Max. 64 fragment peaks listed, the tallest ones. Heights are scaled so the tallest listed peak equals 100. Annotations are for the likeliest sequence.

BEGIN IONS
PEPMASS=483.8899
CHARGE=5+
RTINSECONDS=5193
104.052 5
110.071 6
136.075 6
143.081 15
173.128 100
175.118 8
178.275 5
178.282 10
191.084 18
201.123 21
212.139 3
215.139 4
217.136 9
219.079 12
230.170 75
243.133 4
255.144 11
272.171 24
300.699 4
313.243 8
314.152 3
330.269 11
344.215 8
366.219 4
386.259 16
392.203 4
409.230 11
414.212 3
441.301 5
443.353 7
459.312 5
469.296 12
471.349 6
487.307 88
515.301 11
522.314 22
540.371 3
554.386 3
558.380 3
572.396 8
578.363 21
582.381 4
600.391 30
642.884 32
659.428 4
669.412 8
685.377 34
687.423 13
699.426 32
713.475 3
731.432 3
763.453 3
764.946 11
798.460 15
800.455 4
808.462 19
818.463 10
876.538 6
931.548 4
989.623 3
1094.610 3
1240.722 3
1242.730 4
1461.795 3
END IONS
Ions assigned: 173.128 [a2], 487.307 [internal-EK[TMT6plex]], 230.170 [tag ion], 685.377 [y5], 699.426 [y9++], 642.884 [y8++], 600.391 [internal-IEK[TMT6plex]], 272.171 [y2], 522.314 [y4], 201.123 [b2], 578.363 [y7++], 808.462 [y11++], 191.084 [internal-SM-CO], 798.460 [y6], 687.423 [b4], 219.079 [internal-SM], 469.296 [internal-EK[TMT6plex]-H2O], 409.230 [y3], 255.144 [y2-NH3], 764.946 [y10++], 344.215 [b4++], 669.412 [b4-H2O], 175.118 [y1], 443.353 [internal-K[TMT6plex]I-CO], 110.071 [imm H], 471.349 [internal-K[TMT6plex]I], 136.075 [imm Y], 459.312 [internal-EK[TMT6plex]-CO], 104.052 [imm M], 659.428 [a4], 582.381 [internal-IEK[TMT6plex]-H2O], 392.203 [y3-NH3], 215.139 [internal-IE-CO], 243.133 [internal-IE], 558.380 [internal-K[TMT6plex]IS], 414.212 [internal-YIH], 731.432 [internal-MLEK[TMT6plex]], 763.453 [internal-EK[TMT6plex]IY], 713.475 [internal-IEK[TMT6plex]I], 540.371 [internal-K[TMT6plex]IS-H2O]
Proposed peptide: SIEK[TMT6plex]ISMLEK[TMT6plex]IYIHPR
Estimated probability: 98%
Alternatives: none in contention
Modifications: a TMT 6/10/11-plex tag on K4 and a TMT 6/10/11-plex tag on K10 | Calculated monoisotopic mass: 2414.4125 Da | Precursor mass error: +0.2 ppm | Explained intensity: 82% | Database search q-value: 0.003 | From protein: Prothrombin (F2, A0A8C0SEK6) | Residues: 485-500 | Neutral mass: 2414.413 Da | Residues whose order the peaks leave open: S1-I2, E3-K4

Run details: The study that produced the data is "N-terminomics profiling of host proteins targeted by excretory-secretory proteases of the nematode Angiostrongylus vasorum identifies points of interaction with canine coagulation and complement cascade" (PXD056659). Species in the dataset: Canis lupus familiaris and Angiostrongylus vasorum. Experimental condition: material: serum; health: healthy; tmt channels: Angiostrongylus vasorum ESP-treated and PBS control, 5 dogs each; extract: post-polymer N-terminal peptides (TAILS). For digestion, trypsin was used. Precursors were fragmented using HCD; instrument: Orbitrap Fusion Lumos.